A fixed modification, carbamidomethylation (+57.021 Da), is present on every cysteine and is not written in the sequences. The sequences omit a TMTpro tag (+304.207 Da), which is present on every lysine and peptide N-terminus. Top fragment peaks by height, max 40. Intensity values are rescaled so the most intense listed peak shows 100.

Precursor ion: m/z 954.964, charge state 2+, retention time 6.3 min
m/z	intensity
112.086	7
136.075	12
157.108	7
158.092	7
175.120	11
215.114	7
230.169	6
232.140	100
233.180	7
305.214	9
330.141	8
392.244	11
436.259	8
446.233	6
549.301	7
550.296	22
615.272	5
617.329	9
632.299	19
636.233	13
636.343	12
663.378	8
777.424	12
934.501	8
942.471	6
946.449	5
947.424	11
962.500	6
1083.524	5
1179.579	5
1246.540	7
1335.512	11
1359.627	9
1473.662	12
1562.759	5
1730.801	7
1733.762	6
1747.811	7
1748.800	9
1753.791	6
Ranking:
1. MNINGQWEGEVN[Deamidated]GR	secure, 99%
Matched intensity: 67%; Bonds covered: 10 of 13; Taxon: Homo sapiens; Precursor neutral mass: 1907.913 Da
Identified fragments: 232.140 y2, 550.296 b2, 632.299 y6, 1473.662 y13, 777.424 b4, 175.120 y1, 947.424 y8, 1359.627 y12, 305.214 cleaved tag, 330.141 y3-NH3, 436.259 b1, 663.378 b3, 1246.540 y11, 158.092 y1-NH3, 215.114 y2-NH3, 112.086 imm(R-NH3), 157.108 y1-H2O, 962.500 b6, 446.233 y4, 1562.759 b11, 615.272 y6-NH3, 946.449 p-NH3 2+

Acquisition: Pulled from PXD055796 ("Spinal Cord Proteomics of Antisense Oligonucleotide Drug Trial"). The sample under study is from Homo sapiens. Sample details: run type: fraction series; material: spinal cord tissue; extract: high-pH reversed-phase peptide fraction; fraction: 57. The protease here was trypsin. The spectra come from Orbitrap Astral, and fragmentation was by HCD.